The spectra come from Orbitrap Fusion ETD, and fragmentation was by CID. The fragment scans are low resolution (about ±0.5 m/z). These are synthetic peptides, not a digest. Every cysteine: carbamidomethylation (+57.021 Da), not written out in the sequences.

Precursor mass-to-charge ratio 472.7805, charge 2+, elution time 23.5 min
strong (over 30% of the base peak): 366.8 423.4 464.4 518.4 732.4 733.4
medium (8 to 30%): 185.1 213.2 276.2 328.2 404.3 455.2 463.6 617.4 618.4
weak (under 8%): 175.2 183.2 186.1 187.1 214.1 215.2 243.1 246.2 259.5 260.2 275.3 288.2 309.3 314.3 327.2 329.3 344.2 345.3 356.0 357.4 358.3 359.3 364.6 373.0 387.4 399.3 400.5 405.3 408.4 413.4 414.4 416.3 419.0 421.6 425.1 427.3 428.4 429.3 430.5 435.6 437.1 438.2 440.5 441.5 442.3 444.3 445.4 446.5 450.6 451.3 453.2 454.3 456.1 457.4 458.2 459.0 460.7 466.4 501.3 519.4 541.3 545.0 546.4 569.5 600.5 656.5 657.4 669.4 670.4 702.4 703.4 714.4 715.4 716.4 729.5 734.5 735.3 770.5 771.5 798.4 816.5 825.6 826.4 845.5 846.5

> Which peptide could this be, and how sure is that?
VLDVNKTR
Confidence: 99%

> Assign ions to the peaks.
y6 (732.4), y6^2 (366.8), y7^2 (423.4), y4 (518.4), y6+i (733.4), precursor-H2O^2 (463.6), a2 (185.1), y5 (617.4), b3 (328.2), b2 (213.2), y5+i (618.4), y2 (276.2), y3 (404.3), y4+i (519.4), y6-NH3 (715.4), b7 (770.5), y7 (845.5), y1 (175.2), b6 (669.4), y6-NH3+i (716.4), b4 (427.3), b5 (541.3), y6-H2O (714.4), b7+i (771.5), y7+i (846.5), y4-NH3 (501.3), y3+i (405.3), b6+i (670.4)

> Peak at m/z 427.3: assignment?
The annotation at m/z 427.3 is b4, which stands for the first 4 residues (VLDV), charge 1+.

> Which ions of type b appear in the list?
b2, b3, b4, b5, b6 and b7.

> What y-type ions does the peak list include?
y1, y2, y3, y4, y5, y6 and y7.